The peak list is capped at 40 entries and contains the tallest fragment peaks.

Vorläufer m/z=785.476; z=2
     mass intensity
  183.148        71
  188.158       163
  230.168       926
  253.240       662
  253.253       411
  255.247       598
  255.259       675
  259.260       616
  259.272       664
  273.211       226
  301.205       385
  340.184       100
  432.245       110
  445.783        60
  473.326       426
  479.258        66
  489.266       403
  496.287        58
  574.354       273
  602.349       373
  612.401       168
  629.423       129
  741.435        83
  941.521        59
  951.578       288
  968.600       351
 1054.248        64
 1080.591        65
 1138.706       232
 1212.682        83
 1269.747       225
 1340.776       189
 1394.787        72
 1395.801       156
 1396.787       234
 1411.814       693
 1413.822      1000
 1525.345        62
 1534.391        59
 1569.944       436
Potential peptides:
#1 [TMT6plex]-AMGLPLERPK[TMT6plex] - 0.99
PTMs: a TMT 6/10/11-plex tag on the N-terminus and a TMT 6/10/11-plex tag on K10 | Bond coverage: 6 of 9 | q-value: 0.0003 | Taxon: Mytilus galloprovincialis
Fragment ions:
- 230.17: whole tag
- 273.21: a1
- 301.21: b1
- 340.18: internal-PLE
- 432.25: b2
- 473.33: y2
- 489.27: b3
- 496.29: internal-PLER
- 574.35: a4
- 602.35: b4
- 612.40: y3-NH3
- 629.42: y3
- 741.44: y4-NH3
- 941.52: b7
- 951.58: y6-NH3
- 968.60: y6
- 1080.59: b8-NH3
- 1138.71: y8
- 1269.75: y9
- 1569.94: precursor

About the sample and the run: Derived from Mytilus galloprovincialis. Protein digestion was performed with trypsin. Instrument of acquisition: LTQ Orbitrap Elite.